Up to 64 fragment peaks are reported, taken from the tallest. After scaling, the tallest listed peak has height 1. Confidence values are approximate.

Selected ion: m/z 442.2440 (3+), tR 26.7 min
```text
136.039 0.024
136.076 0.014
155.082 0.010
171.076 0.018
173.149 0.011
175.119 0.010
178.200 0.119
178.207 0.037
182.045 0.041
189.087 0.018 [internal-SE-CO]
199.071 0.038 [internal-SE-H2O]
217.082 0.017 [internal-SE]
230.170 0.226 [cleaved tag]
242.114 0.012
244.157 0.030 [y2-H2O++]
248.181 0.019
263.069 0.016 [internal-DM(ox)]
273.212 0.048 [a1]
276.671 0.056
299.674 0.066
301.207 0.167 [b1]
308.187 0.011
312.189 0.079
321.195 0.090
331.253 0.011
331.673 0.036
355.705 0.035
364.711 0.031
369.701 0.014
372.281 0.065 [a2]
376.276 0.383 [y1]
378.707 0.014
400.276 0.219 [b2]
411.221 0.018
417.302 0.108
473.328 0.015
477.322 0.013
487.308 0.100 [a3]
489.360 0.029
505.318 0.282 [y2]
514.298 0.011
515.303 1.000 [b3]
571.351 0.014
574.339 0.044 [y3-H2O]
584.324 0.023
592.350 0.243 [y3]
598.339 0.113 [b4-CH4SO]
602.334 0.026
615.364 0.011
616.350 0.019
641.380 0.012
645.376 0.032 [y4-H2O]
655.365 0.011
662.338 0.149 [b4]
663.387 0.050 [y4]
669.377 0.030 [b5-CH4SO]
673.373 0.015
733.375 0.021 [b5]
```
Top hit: (tmt)-AVDM(ox)ASEK(tmt) (99%)
Elemental formula: C50[13C]8H99N11[15N]2O19S
Intensity explained: 75%
Bonds covered: 7 of 7
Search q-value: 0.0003
Species: Mus musculus
Precursor neutral mass: 1323.710 Da
Order taken from the database: none

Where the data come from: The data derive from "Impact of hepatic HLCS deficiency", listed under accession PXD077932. Species sampled: Mus musculus. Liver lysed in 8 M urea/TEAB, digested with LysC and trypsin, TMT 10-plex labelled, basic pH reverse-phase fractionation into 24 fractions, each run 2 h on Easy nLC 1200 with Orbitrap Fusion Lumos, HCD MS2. The sample: run type: fraction series; material: liver; genotype: Hlcs floxed; time: 24 h fasted; tmt mix: eGFP-injected control and iCre-injected Hlcs liver knockout; fraction: 18. Digestion of the proteins employed trypsin. Run on Orbitrap Fusion Lumos, fragmented with HCD.